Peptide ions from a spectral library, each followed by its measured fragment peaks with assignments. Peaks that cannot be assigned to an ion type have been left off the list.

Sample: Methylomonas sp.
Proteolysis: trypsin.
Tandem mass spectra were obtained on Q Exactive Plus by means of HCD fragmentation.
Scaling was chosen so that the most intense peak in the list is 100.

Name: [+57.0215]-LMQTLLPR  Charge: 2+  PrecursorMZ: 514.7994
101.072 ... 10 (immonium Q)
104.053 ... 6 (immonium M)
143.118 ... 100 (a1)
158.092 ... 4 (y1-NH3)
175.119 ... 17 (y1)
197.129 ... 7 (internal TL-H2O)
215.139 ... 3 (internal TL)
230.114 ... 4 (internal QT)
255.146 ... 14 (y2-NH3)
272.172 ... 15 (y2)
274.159 ... 11 (a2)
302.153 ... 3 (b2)
343.198 ... 3 (internal QTL)
368.230 ... 3 (y3-NH3)
385.257 ... 6 (y3)
498.341 ... 7 (y4)
599.388 ... 20 (y5)
709.439 ... 8 (y6-H2O)
727.447 ... 43 (y6)
858.487 ... 25 (y7)
Probability correct: 0.85

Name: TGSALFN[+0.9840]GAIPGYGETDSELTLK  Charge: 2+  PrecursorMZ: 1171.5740
120.081 ... 5 (immonium F)
147.113 ... 4 (y1)
159.076 ... 4 (b2)
198.088 ... 3 (internal GSA-H2O)
216.098 ... 3 (internal GSA)
228.098 ... 8 (b3-H2O)
244.093 ... 8 (internal N[+0.9840]GA)
246.108 ... 8 (b3)
299.135 ... 21 (b4-H2O)
317.146 ... 15 (b4)
329.182 ... 7 (internal GSAL)
357.177 ... 8 (internal N[+0.9840]GAI)
361.244 ... 6 (y3)
391.159 ... 4 (internal FN[+0.9840]GA)
402.235 ... 13 (a5)
412.219 ... 15 (b5-H2O)
430.230 ... 15 (b5)
474.329 ... 6 (y4)
504.207 ... 4 (internal PGYGE)
549.305 ... 4 (a6)
559.288 ... 12 (b6-H2O)
577.299 ... 6 (b6)
690.403 ... 18 (y6)
705.345 ... 5 (y13++)
731.336 ... 4 (b8-H2O)
802.373 ... 11 (b9-H2O)
805.430 ... 5 (y7)
820.384 ... 10 (b9)
906.480 ... 7 (y8)
915.458 ... 4 (b10-H2O)
933.472 ... 4 (b10)
1092.540 ... 11 (y10)
1255.610 ... 4 (y11)
1312.627 ... 6 (y12)
1391.668 ... 11 (y13-H2O)
1409.680 ... 100 (y13)
1522.763 ... 8 (y14)
1650.834 ... 4 (y16)
1765.854 ... 7 (y17)
Probability correct: 0.99

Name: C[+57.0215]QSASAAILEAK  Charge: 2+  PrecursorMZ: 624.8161
101.071 ... 20 (immonium Q)
129.102 ... 38 (y1-H2O)
130.087 ... 21 (y1-NH3)
133.043 ... 100 (a1)
147.113 ... 40 (y1)
201.123 ... 17 (y2-NH3)
218.150 ... 61 (y2)
230.114 ... 19 (internal ASA)
271.086 ... 12 (b2-H2O)
272.069 ... 35 (b2-NH3)
289.097 ... 69 (b2)
301.151 ... 12 (internal ASAA)
329.182 ... 33 (y3-H2O)
343.198 ... 15 (internal SAAI)
347.193 ... 32 (y3)
358.118 ... 20 (b3-H2O)
376.128 ... 28 (b3)
460.278 ... 55 (y4)
573.361 ... 23 (y5)
644.398 ... 21 (y6)
715.438 ... 19 (y7)
802.468 ... 36 (y8)
873.506 ... 22 (y9)
960.537 ... 46 (y10)
Probability correct: 0.99

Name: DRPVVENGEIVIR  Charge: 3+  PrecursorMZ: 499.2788
102.055 ... 50 (immonium E)
112.087 ... 14 (immonium R-NH3)
158.092 ... 22 (y1-NH3)
169.133 ... 16 (internal PV-CO)
175.119 ... 100 (y1)
185.165 ... 19 (internal IV-CO)
187.071 ... 12 (internal GE)
197.128 ... 17 (internal PV)
213.160 ... 15 (internal IV)
255.109 ... 28 (b2-NH3)
271.176 ... 22 (y2-NH3)
272.136 ... 22 (b2)
288.203 ... 50 (y2)
301.114 ... 9 (internal ENG)
387.272 ... 82 (y3)
440.262 ... 31 (a4)
468.256 ... 79 (b4)
539.332 ... 36 (a5)
567.325 ... 61 (b5)
629.399 ... 16 (y5)
668.372 ... 17 (a6)
686.419 ... 38 (y6)
696.368 ... 47 (b6)
783.442 ... 9 (y7-NH3)
800.465 ... 22 (y7)
867.436 ... 13 (b8)
912.486 ... 11 (y8-NH3)
979.450 ... 17 (b9-NH3)
996.479 ... 12 (b9)
Probability correct: 0.99